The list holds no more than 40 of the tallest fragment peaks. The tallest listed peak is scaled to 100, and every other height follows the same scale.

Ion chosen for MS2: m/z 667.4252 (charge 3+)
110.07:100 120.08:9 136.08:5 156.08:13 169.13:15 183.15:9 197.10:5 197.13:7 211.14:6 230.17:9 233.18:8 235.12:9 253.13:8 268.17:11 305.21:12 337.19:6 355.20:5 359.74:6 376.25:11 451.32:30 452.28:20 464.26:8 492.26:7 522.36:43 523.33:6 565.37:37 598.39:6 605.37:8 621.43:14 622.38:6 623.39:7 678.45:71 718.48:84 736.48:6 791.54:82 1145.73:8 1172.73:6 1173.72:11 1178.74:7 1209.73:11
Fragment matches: y1 +K(+304.21) at 451.32 | y2 +A at 522.36 | y3 +V at 621.43 | y4 +P at 718.48 | y4²⁺ at 359.74 | y9 at 1209.73 | y9²⁺ at 605.37 | b1 +(+304.21)-F at 452.28 | b2 +L at 565.37 | b3 +I at 678.45 | b4 +I at 791.54 | b8 at 1145.73 | internal-PV-CO at 169.13 | internal-IP-CO at 183.15 | internal-PV at 197.13 | internal-IP at 211.14 | internal-HP at 235.12 | internal-PLG at 268.17 | internal-PLGS at 355.20 | internal-PLGSH at 492.26 | imm H at 110.07 | imm F at 120.08 | tag ion at 305.21
Proposed sequence: (+304.21)-FLIIPLGSHPVAK(+304.21)
Assignment confidence: 99%
Modified residues: a TMTpro tag on the N-terminus and a TMTpro tag on K13; Calculated monoisotopic mass: 1999.2479 Da; Matched intensity: 83%; Order not shown by the fragments: P5-S8

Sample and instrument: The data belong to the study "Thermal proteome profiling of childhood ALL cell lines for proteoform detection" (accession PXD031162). This sample is of Homo sapiens origin. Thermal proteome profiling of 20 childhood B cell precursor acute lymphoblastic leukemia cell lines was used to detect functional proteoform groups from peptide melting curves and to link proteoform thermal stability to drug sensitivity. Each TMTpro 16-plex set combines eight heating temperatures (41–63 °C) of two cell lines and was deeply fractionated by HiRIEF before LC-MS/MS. Sample conditions: material: cells; health: childhood B cell precursor acute lymphoblastic leukemia; extract: soluble protein after heat treatment; fraction: 55. Digestion: trypsin. Fragmentation: HCD; instrument: Q Exactive HF.